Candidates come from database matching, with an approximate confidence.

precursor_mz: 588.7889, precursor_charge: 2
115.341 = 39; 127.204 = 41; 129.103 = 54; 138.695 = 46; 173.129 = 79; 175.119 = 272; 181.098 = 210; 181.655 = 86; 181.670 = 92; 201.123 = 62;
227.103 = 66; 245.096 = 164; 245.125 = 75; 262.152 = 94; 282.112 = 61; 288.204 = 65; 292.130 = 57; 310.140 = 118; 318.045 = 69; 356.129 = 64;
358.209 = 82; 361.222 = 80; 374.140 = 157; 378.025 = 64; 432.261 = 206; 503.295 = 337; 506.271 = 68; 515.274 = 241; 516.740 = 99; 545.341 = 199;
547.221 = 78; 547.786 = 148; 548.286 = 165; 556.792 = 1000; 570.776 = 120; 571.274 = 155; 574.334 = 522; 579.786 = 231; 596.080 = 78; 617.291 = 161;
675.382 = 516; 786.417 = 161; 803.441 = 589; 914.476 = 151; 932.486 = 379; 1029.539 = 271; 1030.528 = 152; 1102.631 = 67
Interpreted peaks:
- y1+, 175.119
- b2-CH4SO+, 181.098
- internal-PE, 227.103
- b2+, 245.096
- y2-NH3+, 245.125
- y2+, 262.152
- b3-CH4SO+, 310.140
- b3-H2O+, 356.129
- y3+, 361.222
- b3+, 374.140
- y4+, 432.261
- y5+, 503.295
- y10-H2O++, 506.271
- y10++, 515.274
- p-CH4SO++, 556.792
- y6+, 574.334
- p-H2O++, 579.786
- y7+, 675.382
- y8-NH3+, 786.417
- y8+, 803.441
- y9-H2O+, 914.476
- y9+, 932.486
- y10+, 1029.539
Proposed peptides:
1) M(+15.99)PEQTAAAVSR: 0.99
PTMs: oxidation on M1 | Chemical formula: C47H81N15O18S | Mass error: +2.4 ppm | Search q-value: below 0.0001 | Protein: Lipoprotein LpqB (lpqB, P9WK37) | Position in protein: 347-357 | Observed mass: 1175.563 Da | Order not fixed by the main ion series: none

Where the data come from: Sample origin: Mycobacterium tuberculosis H37Rv. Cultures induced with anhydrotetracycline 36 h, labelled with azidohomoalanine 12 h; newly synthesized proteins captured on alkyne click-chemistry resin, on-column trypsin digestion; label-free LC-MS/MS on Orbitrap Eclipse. Protein digestion was performed with trypsin. Source instrument: Orbitrap Eclipse.